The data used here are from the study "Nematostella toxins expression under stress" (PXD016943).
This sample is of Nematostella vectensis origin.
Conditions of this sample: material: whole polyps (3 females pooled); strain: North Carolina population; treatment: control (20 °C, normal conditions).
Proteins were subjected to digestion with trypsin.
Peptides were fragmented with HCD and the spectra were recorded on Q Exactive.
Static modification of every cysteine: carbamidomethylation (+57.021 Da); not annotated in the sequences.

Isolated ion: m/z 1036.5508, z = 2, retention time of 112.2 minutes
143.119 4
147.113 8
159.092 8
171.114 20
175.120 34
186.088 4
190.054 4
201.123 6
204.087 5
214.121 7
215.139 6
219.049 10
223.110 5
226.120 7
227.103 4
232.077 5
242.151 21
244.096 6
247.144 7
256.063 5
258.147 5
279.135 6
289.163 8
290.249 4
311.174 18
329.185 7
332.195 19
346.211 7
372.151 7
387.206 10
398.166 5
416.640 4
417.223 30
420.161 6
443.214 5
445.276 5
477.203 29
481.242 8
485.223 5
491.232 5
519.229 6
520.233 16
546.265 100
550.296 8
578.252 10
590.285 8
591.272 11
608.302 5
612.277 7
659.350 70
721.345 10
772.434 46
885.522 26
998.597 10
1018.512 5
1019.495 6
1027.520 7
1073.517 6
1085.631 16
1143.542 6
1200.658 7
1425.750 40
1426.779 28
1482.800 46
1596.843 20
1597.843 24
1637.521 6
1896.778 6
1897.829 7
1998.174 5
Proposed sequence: VAASFNGPQDSLLLIEQNR
Certainty: 99%
Monoisotopic mass: 2071.0698 Da | Precursor error: +8.3 ppm | Intensity explained: 58% | Cleavages seen: 15 of 18 | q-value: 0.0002 | Organism: Nematostella vectensis | Residues whose order the peaks leave open: V1-A2, G7-Q9
Matched peaks:
y1: 175.120
y2: 289.163
y3: 417.223
y4: 546.265
y5: 659.350
y6: 772.434
y7: 885.522
y8: 998.597
y9: 1085.631
y10: 1200.658
y13: 1482.800
y14: 1596.843
b2: 171.114
b3: 242.151
b4: 329.185
b4-H2O: 311.174
a2: 143.119
internal SL: 201.123
internal PQ: 226.120
internal QD: 244.096
internal EQN: 372.151
internal GPQD: 398.166
y14+i: 1597.843